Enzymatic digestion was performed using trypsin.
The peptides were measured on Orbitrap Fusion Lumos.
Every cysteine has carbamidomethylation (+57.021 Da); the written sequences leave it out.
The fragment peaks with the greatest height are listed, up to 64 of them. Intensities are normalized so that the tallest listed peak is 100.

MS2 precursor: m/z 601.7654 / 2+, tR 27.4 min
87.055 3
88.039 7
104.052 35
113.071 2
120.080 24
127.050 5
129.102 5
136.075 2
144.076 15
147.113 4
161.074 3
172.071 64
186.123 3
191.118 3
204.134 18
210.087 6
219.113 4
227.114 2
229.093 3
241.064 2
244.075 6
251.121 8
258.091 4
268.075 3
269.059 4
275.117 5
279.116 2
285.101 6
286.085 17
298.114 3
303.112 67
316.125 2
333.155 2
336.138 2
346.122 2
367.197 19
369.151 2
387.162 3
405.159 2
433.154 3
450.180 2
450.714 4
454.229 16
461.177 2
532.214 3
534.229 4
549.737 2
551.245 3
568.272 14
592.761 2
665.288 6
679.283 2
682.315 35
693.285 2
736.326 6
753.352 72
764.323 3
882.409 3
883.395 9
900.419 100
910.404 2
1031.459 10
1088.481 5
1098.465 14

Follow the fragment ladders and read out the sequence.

Charge 2+ and m/z 601.7654 put the neutral mass of the precursor at 1201.516 Da.

y-ion ladder, read starting at the C-terminus, from H2O plus a proton (19.018):
y1 147.113: +128.095 = K
y2 204.134: +57.021 = G
y3 367.197: +163.063 = Y
y4 454.229: +87.032 = S
y5 568.272: +114.043 = N
y6 682.315: +114.043 = N
y7 753.352: +71.037 = A
y8 900.419: +147.067 = F
y9 1031.459: +131.040 = M
y10 1088.481: +57.022 = G
Difference between MH+ and the last y ion: 114.04 = N

The b series goes from the N-terminus, and its starting value is a proton (1.007):
b2 172.071: +171.064 = perhaps G + N (order unknown)
b3 303.112: +131.041 = M
b4 450.180: +147.068 = F

NGMFANNSYGK, calculated mass 1201.519 Da, is the peptide that was matched.

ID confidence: 99%
Interpreted peaks:
- 900.419: y8
- 753.352: y7
- 303.112: b3
- 172.071: b2
- 104.052: imm(M)
- 682.315: y6
- 120.080: imm(F)
- 367.197: y3
- 204.134: y2
- 286.085: b3-NH3
- 454.229: y4
- 144.076: a2
- 568.272: y5
- 1031.459: y9
- 883.395: y8-NH3
- 251.121: internal-MF-CO
- 285.101: b3-H2O
- 665.288: y6-NH3
- 736.326: y7-NH3
- 1088.481: y10
- 275.117: a3
- 129.102: y1-H2O
- 450.714: y8 2+
- 147.113: y1
- 219.113: internal-FA
- 87.055: a1
- 191.118: internal-FA-CO
- 387.162: internal-ANNS
- 882.409: y8-H2O
- 298.114: internal-NNS-H2O
- 229.093: internal-NN
- 186.123: y2-H2O
- 551.245: y5-NH3
- 433.154: b4-NH3
- 279.116: internal-MF
- 136.075: imm(Y)
- 316.125: internal-NNS
- 336.138: internal-GMF
- 333.155: internal-FAN
- 592.761: prec-H2O 2+
- 450.180: b4